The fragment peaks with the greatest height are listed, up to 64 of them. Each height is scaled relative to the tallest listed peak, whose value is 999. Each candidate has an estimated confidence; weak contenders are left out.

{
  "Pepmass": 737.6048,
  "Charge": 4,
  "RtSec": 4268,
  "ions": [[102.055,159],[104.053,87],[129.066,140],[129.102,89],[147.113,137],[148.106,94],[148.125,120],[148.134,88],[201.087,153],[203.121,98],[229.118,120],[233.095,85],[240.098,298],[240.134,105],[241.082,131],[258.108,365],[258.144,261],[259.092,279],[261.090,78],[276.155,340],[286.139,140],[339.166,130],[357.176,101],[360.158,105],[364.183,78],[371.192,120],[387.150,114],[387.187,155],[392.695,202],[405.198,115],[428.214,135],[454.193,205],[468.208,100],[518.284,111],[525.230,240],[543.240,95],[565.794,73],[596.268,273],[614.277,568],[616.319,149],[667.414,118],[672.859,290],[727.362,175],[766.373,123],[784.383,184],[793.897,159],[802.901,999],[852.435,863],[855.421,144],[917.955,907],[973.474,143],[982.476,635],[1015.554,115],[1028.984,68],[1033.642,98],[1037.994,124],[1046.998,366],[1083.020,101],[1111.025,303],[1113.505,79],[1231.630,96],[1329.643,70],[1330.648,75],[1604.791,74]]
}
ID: EQVDAALGAEEMVEMLTDRNLNLEEK
ID confidence: 99%
PTMs: none
Chemical formula: C122H203N33O47S2
Theoretical neutral mass: 2946.3951 Da
Intensity explained: 88%
Cleavages seen: 19 of 25
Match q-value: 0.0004
Protein: Dynactin subunit 1 (DCTN1, Q14203)
Protein's organism: Homo sapiens
Measured neutral mass: 2946.390 Da
Stretches of unproven order: E1-Q2, D4-A5, E14-M15, R19-N22
Labelled peaks: y1 = 147.11, y2 = 276.16, y3 = 405.20, y4 = 518.28, y8 = 1015.55, y9^2 = 565.79, y10 = 1231.63, y10^2 = 616.32, y11^2 = 672.86, y13 = 1604.79, y13^2 = 802.90, y14^2 = 852.44, y15^2 = 917.96, y16^2 = 982.48, y17^2 = 1047.00, y19^2 = 1111.03, b2 = 258.11, b3 = 357.18, b5 = 543.24, b6 = 614.28, b7 = 727.36, b8 = 784.38, b9 = 855.42, b11 = 1113.51, y1-18 = 129.10, y2-18 = 258.14, y3-18 = 387.19, y13-18^2 = 793.90, y16-18^2 = 973.47, y17-18^2 = 1037.99, b2-18 = 240.10, b2-17 = 241.08, b3-18 = 339.17, b4-18 = 454.19, b5-18 = 525.23, b6-18 = 596.27, b8-18 = 766.37, a1 = 102.06, GA internal = 129.07, AE internal = 201.09, VE internal = 229.12, EM-28 internal = 233.10, EE internal = 259.09, EM internal = 261.09, VDA internal = 286.14, EMV internal = 360.16, DAAL internal = 371.19, GAEE internal = 387.15, immonium M = 104.05

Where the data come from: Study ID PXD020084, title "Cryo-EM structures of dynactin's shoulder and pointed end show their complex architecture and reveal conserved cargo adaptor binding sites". The sample originates from Homo sapiens. Purified dynactin crosslinked with BS3, acetone precipitated, reduced, alkylated, Lys-C/trypsin digested; crosslinks enriched by SCX or peptide SEC fractionation; nanoLC on 50 cm EASY-Spray column, Orbitrap Fusion Lumos data-dependent acquisition. Sample details: run type: fraction series; material: purified dynactin complex from brain; treatment: BS3 crosslinking; dose: 1.5 mM BS3; time: 2 hours crosslinking at 4 °C; extract: peptide size exclusion crosslink enrichment; fraction: SEC fraction 10. The sample was digested using trypsin. Spectra from Orbitrap Fusion Lumos.